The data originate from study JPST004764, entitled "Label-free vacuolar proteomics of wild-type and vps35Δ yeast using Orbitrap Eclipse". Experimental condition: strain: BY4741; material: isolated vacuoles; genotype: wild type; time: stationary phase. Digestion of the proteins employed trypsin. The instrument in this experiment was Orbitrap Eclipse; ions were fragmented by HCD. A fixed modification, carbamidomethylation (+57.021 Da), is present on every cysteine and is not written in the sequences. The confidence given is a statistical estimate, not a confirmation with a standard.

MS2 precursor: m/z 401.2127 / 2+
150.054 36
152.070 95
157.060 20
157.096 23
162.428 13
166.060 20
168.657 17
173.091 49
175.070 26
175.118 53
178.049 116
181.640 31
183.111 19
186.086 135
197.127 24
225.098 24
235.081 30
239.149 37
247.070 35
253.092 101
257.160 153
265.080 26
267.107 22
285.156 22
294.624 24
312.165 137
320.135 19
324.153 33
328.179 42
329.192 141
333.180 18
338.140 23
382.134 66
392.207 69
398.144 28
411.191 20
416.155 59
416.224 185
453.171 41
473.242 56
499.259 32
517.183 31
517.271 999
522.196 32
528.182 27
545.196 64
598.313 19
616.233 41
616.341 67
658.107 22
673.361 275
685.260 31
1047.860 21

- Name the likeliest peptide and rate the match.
  1. GAGVTSPGR [near certain, 99%]

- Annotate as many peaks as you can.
  175.12 y_1, 329.19 y_3, 416.22 y_4, 517.27 y_5, 616.34 y_6, 673.36 y_7, 186.09 b_3, 285.16 b_4, 473.24 b_6, 312.17 y_3-17, 499.26 y_5-18, 328.18 y_7-18^2, 257.16 a_4, 392.21 p-18^2, 157.10 internal GV

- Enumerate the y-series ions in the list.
  y1, y3, y4, y5, y6 and y7.

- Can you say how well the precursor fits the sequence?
  -4.0 ppm, based on a calculated m/z of 401.2143.